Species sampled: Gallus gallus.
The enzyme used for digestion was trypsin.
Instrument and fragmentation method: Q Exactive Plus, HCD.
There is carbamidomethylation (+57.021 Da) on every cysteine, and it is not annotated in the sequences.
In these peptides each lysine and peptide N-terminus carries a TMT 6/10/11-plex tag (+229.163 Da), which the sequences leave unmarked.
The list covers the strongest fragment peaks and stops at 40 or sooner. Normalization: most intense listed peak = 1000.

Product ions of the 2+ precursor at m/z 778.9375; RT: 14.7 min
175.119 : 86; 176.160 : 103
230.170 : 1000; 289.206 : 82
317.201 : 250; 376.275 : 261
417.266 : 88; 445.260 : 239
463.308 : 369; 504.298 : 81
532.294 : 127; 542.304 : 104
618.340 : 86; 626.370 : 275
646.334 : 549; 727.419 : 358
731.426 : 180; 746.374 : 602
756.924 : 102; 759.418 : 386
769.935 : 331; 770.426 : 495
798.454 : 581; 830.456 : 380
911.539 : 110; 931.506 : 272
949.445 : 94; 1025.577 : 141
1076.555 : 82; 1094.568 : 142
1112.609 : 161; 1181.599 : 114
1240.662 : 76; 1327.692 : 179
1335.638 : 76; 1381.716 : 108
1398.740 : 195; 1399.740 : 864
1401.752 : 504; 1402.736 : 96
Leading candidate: SQSNIATYSK [99%]
PTMs: only the fixed ones
Formula: C62[13C]8H115N15[15N]2O22
Monoisotopic mass: 1555.8612 Da
Matched intensity: 70%
Bond coverage: 9 of 9
Source protein: Ig-like domain-containing protein (RCJMB04_10g5, Q5ZKJ6)
Taxon: Gallus gallus
Residues the ladder does not order: none
Ion assignments:
376.275 → y1
463.308 → y2
626.370 → y3
727.419 → y4
798.454 → y5
911.539 → y6
1025.577 → y7
1112.609 → y8
1240.662 → y9
317.201 → b1
445.260 → b2
532.294 → b3
646.334 → b4
759.418 → b5
830.456 → b6
931.506 → b7
1094.568 → b8
1181.599 → b9
1076.555 → b8-H2O
289.206 → a1
417.266 → a2
504.298 → a3
618.340 → a4
731.426 → a5
769.935 → precursor-H2O²⁺
770.426 → precursor-NH3²⁺
230.170 → cleaved tag